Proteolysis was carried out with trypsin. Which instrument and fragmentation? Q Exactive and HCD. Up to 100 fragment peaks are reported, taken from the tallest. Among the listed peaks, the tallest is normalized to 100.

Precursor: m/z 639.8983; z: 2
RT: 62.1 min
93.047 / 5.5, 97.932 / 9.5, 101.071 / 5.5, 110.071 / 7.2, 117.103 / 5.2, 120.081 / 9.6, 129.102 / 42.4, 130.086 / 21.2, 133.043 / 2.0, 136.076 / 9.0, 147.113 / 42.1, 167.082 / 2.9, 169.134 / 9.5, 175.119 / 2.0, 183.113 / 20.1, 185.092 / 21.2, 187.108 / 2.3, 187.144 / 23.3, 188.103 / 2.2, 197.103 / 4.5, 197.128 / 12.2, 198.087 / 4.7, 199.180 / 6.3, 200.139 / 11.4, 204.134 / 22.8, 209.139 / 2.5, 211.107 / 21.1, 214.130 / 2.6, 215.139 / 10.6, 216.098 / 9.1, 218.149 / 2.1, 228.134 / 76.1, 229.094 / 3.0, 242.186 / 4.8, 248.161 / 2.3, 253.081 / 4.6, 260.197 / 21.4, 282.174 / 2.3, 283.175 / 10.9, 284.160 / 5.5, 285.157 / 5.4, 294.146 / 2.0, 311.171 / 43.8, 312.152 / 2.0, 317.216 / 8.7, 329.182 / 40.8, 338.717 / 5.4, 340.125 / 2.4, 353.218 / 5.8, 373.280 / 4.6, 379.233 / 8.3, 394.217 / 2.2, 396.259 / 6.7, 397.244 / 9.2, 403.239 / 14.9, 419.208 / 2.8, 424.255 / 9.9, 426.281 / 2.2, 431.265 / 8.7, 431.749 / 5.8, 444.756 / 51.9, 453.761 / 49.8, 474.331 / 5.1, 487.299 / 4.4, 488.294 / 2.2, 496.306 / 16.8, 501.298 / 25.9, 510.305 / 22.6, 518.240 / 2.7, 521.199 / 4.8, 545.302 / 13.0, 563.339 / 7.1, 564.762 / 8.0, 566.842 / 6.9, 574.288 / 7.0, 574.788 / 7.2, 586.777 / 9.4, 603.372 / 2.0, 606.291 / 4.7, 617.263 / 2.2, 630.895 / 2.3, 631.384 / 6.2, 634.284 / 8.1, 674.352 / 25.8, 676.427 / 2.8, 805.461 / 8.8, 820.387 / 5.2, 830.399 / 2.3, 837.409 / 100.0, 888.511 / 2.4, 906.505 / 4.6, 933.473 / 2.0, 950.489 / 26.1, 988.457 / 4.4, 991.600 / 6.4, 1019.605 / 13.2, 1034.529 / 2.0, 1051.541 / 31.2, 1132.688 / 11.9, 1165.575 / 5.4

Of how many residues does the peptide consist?
The peptide has 11 residues.

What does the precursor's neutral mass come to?
1277.782 Da, which is the difference m/z − 1.00728 multiplied by 2.

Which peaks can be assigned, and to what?
110.071 imm(H), 129.102 y1-H2O+, 130.086 y1-NH3+, 147.113 y1+, 197.103 b2-NH3+, 214.130 b2+, 242.186 y2-H2O+, 260.197 y2+, 282.174 b5++, 338.717 b6++, 373.280 y3+, 403.239 b7++, 426.281 b4+, 444.756 b8-H2O++, 453.761 b8++, 474.331 y4+, 501.298 b9-H2O++, 510.305 b9++, 563.339 b5+, 566.842 b10++, 603.372 y5+, 630.895 p-H2O++, 631.384 p-NH3++, 676.427 b6+, 805.461 b7+, 888.511 b8-H2O+, 906.505 b8+, 991.600 a9+, 1019.605 b9+, 1132.688 b10+

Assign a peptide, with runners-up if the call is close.
1. GRVIHLETLLK (0.99)

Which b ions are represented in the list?
b2, b4, b5, b6, b7, b8, b9 and b10.

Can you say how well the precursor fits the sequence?
By calculation the m/z is 639.8983, which means an error of +0.1 ppm.

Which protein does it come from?
Uncharacterized protein (NEMVEDRAFT_v1g243058, A7S5T2), residues 31 to 41; it is shared, with other genes numbering 2.

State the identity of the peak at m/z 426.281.
Ion b4+ is the peak at m/z 426.281: the first 4 residues (GRVI), charge 1+.